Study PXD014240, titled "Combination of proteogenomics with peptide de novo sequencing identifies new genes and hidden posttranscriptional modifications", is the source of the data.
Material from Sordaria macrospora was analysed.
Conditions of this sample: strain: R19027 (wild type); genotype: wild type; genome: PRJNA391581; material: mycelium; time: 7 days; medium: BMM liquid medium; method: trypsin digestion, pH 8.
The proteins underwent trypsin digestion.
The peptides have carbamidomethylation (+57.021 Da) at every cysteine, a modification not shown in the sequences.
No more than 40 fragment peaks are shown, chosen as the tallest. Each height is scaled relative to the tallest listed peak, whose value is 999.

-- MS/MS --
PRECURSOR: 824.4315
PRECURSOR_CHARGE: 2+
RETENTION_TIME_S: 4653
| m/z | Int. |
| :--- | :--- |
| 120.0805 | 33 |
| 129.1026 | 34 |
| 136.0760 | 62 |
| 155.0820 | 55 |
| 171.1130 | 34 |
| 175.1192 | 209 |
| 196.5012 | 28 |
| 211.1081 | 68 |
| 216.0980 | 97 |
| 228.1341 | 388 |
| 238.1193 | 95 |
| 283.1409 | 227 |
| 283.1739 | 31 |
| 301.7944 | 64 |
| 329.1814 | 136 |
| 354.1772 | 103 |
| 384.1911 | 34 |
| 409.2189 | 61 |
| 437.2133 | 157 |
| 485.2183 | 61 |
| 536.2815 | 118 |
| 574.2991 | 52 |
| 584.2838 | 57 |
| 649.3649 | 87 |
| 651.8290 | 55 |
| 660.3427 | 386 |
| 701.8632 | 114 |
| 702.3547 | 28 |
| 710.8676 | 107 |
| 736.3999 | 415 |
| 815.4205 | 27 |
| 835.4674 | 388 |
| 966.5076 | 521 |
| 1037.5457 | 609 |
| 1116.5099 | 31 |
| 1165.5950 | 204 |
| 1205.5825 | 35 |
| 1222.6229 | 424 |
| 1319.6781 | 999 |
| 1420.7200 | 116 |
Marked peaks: 1319.68 y12, 1037.55 y9, 966.51 y8, 1222.62 y11, 736.40 y6, 228.13 b2, 835.47 y7, 660.34 y12(2+), 283.14 int(PGQ), 175.12 y1, 1165.60 y10, 437.21 y3, 329.18 b3, 536.28 y4, 1420.72 y13, 701.86 y13-18(2+), 710.87 y13(2+), 354.18 int(PGQA), 216.10 int(NT), 649.36 y5, 211.11 b2-17, 485.22 int(PGQAM), 584.28 int(PGQAMV), 651.83 y12-17(2+), 155.08 int(PG), 574.30 y10-18(2+), 120.08 F immonium, 702.35 y13-17(2+), 815.42 precursor-18(2+)
Match: INTPGQAMVSLVFDR
Reliability: firm, 99%
Alternative assignments: none
Modified residues: none; Elemental formula: C72H118N20O22S; Error: +2.1 ppm; Backbone bonds with an ion: 12 of 14; Protein's organism: Sordaria macrospora; Order taken from the database: I1-N2, F13-D14